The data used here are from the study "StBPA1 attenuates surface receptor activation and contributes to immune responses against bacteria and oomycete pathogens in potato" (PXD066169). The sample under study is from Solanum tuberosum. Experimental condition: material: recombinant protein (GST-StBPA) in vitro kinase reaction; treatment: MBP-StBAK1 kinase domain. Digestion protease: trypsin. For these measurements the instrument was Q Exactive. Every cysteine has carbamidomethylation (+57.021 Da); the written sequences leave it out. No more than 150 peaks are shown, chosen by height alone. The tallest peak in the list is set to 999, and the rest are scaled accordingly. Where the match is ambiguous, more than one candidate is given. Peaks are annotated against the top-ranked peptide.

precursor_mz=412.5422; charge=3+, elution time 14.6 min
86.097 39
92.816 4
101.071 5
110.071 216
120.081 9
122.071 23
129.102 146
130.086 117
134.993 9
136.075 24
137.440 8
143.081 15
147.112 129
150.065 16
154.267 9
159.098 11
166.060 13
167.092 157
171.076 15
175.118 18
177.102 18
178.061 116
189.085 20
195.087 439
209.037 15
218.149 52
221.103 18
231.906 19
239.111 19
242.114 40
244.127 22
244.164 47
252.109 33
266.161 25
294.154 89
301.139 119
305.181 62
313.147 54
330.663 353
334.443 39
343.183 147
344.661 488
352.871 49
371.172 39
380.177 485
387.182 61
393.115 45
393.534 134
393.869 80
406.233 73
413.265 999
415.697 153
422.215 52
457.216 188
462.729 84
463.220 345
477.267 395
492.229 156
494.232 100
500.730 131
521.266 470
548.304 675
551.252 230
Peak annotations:
m/z 101.071: immonium Q
m/z 110.071: immonium H
m/z 129.102: y1-H2O
m/z 130.086: y1-NH3
m/z 143.081: internal-AA
m/z 147.112: y1
m/z 167.092: a2
m/z 171.076: internal-TS-H2O
m/z 189.085: internal-TS
m/z 195.087: b2
m/z 218.149: y2
m/z 244.127: internal-AAT
m/z 266.161: a3
m/z 294.154: b3
m/z 305.181: y3
m/z 343.183: y7²⁺
m/z 344.661: b6²⁺
m/z 371.172: b7-H2O²⁺
m/z 380.177: b7²⁺
m/z 393.534: y11³⁺
m/z 393.869: y11³⁺ 13C
m/z 406.233: y4
m/z 415.697: b8²⁺
m/z 422.215: b4
m/z 457.216: b9-H2O²⁺
m/z 462.729: y9-H2O²⁺
m/z 463.220: y9-NH3²⁺
m/z 477.267: y5
m/z 494.232: internal-HVQE
m/z 500.730: b10-H2O²⁺
m/z 521.266: y10²⁺
m/z 548.304: y6
m/z 551.252: b5
Best candidate: GHVQEHAATSAK (0.99)
Modified residues: none; Elemental formula: C51H82N18O18; Share of listed intensity explained: 71%; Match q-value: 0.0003; Protein's organism: Solanum tuberosum